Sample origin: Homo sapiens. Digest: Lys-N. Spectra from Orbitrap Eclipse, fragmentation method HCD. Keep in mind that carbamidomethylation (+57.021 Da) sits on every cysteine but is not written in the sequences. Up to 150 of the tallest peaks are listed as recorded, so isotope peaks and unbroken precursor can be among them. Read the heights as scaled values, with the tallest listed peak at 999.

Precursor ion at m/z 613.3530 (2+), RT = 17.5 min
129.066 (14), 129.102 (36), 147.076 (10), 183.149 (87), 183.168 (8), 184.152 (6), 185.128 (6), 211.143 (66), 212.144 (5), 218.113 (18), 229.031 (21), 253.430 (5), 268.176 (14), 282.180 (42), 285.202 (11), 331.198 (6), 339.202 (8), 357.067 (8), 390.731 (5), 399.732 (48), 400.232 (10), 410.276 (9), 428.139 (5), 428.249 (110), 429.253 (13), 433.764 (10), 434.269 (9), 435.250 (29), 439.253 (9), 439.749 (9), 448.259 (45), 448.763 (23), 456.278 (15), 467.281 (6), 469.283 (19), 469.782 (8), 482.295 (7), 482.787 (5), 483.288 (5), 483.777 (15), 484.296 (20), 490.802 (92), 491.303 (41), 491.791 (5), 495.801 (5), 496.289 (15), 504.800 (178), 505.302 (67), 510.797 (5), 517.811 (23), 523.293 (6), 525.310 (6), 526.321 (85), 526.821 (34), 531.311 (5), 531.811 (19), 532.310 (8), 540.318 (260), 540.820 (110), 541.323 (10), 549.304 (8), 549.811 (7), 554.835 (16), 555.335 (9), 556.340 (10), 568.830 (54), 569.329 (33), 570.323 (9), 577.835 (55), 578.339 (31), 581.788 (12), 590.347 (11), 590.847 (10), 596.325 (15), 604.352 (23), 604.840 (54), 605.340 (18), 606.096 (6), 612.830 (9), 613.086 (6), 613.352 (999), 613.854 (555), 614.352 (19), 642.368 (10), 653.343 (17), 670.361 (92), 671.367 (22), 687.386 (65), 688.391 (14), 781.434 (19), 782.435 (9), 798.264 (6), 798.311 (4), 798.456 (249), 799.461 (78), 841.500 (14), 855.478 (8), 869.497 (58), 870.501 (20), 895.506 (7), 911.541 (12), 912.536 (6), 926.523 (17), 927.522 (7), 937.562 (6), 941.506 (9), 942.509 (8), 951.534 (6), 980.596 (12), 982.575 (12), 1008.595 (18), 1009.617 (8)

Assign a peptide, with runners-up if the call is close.
KRAQGEKPLAGA
Chance of being right: 99%
Could also be: nothing close

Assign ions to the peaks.
y2: 147.08
y3: 218.11
y4: 331.20
y5: 428.25
y6: 556.34
y10: 941.51
y11++: 549.30
b2: 285.20
b4: 484.30
b6: 670.36
b7: 798.46
b7++: 399.73
b8: 895.51
b8++: 448.26
b9: 1008.60
b9++: 504.80
b10++: 540.32
b11++: 568.83
y2-H2O: 129.07
b2-NH3: 268.18
b6-NH3: 653.34
b7-NH3: 781.43
b7-H2O++: 390.73
b8-H2O++: 439.25
b8-NH3++: 439.75
b9-H2O++: 495.80
b9-NH3++: 496.29
b10-H2O++: 531.31
b10-NH3++: 531.81
a6: 642.37
a9: 980.60
precursor-H2O++: 604.35
precursor-NH3++: 604.84
precursor++: 613.35
internal-PL-CO: 183.15
internal-LA: 185.13
internal-PL: 211.14
internal-PLA: 282.18
internal-PLAG: 339.20
internal-KPLA: 410.28
internal-PL-CO iso1: 184.15
b7++ iso1: 400.23
y5 iso1: 429.25
b8++ iso1: 448.76
b9++ iso1: 505.30
b10-NH3++ iso1: 532.31
b10++ iso1: 540.82
b10++ iso2: 541.32
b11++ iso1: 569.33
precursor-NH3++ iso1: 605.34
precursor++ iso1: 613.85
precursor++ iso2: 614.35
b6 iso1: 671.37
b7-NH3 iso1: 782.44
b7 iso1: 799.46
y10 iso1: 942.51

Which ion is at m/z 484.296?
m/z 484.296 is identified as b4, representing the first 4 residues (KRAQ), charge 1+.

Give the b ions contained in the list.
b2, b4, b6, b7, b8, b9, b10 and b11.